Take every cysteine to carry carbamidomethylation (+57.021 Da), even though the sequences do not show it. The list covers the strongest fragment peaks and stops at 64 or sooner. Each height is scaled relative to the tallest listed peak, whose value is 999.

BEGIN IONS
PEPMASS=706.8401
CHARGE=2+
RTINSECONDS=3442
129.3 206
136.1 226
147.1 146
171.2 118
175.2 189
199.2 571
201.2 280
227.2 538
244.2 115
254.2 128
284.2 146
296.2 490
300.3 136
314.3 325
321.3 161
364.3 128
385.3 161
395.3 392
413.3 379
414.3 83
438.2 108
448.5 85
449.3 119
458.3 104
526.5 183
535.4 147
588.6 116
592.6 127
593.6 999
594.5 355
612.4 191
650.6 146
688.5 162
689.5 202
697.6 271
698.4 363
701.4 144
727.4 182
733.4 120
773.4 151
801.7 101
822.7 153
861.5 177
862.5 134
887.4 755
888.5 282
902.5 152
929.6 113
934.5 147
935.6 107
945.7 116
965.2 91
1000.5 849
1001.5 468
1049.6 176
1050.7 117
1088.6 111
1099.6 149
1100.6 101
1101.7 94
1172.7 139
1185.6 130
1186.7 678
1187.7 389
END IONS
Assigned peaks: imm. Y = 136.1 | y1 = 147.1 | a2 = 199.2 | b2 = 227.2 | b3-H2O = 296.2 | b3 = 314.3 | y3 = 321.3 | y6++ = 364.3 | a4 = 385.3 | b4-H2O = 395.3 | b4 = 413.3 | b4 M+1 = 414.3 | y4 = 449.3 | b5 = 526.5 | y5 = 612.4 | y6 = 727.4 | a7 = 773.4 | y7 = 887.4 | y7 M+1 = 888.5 | y8 = 1000.5 | y8 M+1 = 1001.5 | y9 = 1099.6 | y9 M+1 = 1100.6 | y10 = 1186.7 | y10 M+1 = 1187.7
Best hit: (+26.02)-ISSVLCDYQSSK
Probability: 80%
Next best: something else, 20%
Observed mass: 1411.666 Da

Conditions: Biological source: Arabidopsis thaliana. Recorded for this sample: material: seedlings; time: 10 days old. The sample was digested using trypsin. Spectrometer: Orbitrap Fusion. The fragment scans are low resolution (about ±0.5 m/z).